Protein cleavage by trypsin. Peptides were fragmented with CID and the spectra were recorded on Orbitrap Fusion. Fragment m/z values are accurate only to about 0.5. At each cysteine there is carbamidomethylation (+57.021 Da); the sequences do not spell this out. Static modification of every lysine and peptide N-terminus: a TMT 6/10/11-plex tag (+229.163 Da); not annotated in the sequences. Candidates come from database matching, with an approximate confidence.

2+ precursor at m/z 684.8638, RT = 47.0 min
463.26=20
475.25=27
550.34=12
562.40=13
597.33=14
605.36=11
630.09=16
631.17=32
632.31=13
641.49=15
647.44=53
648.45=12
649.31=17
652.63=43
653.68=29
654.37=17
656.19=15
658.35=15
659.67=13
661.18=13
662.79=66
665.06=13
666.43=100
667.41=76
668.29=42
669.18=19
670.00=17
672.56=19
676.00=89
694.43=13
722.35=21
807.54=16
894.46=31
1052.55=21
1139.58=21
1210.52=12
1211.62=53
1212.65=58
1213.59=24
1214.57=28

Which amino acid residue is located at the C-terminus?
It is lysine (K).

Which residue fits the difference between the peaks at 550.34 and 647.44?
The separation is 97.10, consistent with proline (P) at residue mass 97.05.

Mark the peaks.
463.26 -> y(2) +SK | 550.34 -> y(3) +S | 647.44 -> y(4) +P | 807.54 -> y(5) +C | 894.46 -> y(6) +S | 1052.55 -> y(8) +GT | 475.25 -> b(3) +SGT | 562.40 -> b(4) +S | 722.35 -> b(5) +C | 676.00 -> parent-H2O²⁺ | 648.45 -> y(4) 13C

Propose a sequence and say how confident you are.
* SGTSCPSSK 0.99

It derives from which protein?
Ubiquitin carboxyl-terminal hydrolase 6 (USP6, P35125), residues 1181 to 1189 (shared; other genes: 1).

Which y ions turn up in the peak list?
y2, y3, y4, y5, y6 and y8.